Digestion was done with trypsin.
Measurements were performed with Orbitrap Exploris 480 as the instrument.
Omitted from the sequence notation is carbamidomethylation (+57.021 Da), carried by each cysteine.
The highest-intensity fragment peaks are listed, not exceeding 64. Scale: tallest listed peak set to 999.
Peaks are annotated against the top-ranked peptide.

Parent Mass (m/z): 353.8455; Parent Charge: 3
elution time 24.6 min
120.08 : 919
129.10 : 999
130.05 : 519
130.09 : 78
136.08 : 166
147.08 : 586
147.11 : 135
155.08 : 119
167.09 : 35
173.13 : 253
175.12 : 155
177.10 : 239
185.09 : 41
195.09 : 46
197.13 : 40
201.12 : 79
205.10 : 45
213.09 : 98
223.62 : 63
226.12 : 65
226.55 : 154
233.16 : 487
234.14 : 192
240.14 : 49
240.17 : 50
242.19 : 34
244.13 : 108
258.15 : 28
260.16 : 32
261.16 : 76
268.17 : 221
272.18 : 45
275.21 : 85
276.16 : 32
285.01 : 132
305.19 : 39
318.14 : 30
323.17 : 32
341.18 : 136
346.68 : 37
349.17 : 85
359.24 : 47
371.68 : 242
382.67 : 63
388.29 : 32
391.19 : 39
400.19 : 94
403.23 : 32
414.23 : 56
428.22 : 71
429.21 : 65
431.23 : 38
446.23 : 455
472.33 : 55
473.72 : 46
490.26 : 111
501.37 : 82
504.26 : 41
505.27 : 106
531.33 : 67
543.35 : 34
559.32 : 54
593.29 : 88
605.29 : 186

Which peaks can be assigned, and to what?
- F immonium, 120.08
- y1, 175.12
- a2, 233.16
- b2, 261.16
- y6^2, 371.68
- y3, 391.19
- y7^2, 400.19
- y8^2, 473.72
- y4, 490.26
- y5, 605.29

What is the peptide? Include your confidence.
  IFGHDVSER, 0.99